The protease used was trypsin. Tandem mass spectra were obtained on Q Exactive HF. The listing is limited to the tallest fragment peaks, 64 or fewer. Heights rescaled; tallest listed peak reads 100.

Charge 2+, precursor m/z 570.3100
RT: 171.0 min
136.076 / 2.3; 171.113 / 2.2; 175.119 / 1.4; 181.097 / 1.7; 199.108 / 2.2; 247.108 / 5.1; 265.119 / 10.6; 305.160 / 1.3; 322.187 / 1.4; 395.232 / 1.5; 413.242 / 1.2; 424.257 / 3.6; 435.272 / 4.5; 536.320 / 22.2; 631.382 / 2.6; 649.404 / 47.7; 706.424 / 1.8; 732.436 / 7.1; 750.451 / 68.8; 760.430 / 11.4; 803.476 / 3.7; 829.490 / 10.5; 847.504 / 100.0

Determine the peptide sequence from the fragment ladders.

With a charge of 2+, the precursor at m/z 570.3100 amounts to 1138.605 Da as a neutral molecule.

y fragments, read from the C-terminus, starting with one water and one proton (19.018):
y1 175.119: +156.101 = R
y2 322.187: +147.068 = F
y3 435.272: +113.085 = L/I
y4 536.320: +101.048 = T
y5 649.404: +113.084 = L/I
y6 750.451: +101.047 = T
y7 847.504: +97.053 = P
Step from the final y ion to the whole peptide (MH+): 292.11 = a gap that could be E + Y

Sequence with mass gaps: <292.11>PTLTLFR. L stands for leucine or isoleucine, which have the same mass.

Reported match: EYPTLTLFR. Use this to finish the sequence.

EY accounts for the 292.11 gap (calc. 292.106).
Its calculated mass is 1138.602 Da, and the precursor gives 1138.605.

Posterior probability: 99%
Ions assigned:
Y immonium 136.076
internal PT-CO 171.113
y1 175.119
internal PT-H2O 181.097
internal PT 199.108
a2 265.119
y2-NH3 305.160
y2 322.187
internal PTLT 413.242
y7++ 424.257
y3 435.272
y4 536.320
y5 649.404
y6-H2O 732.436
y6 750.451
y7-H2O 829.490
y7 847.504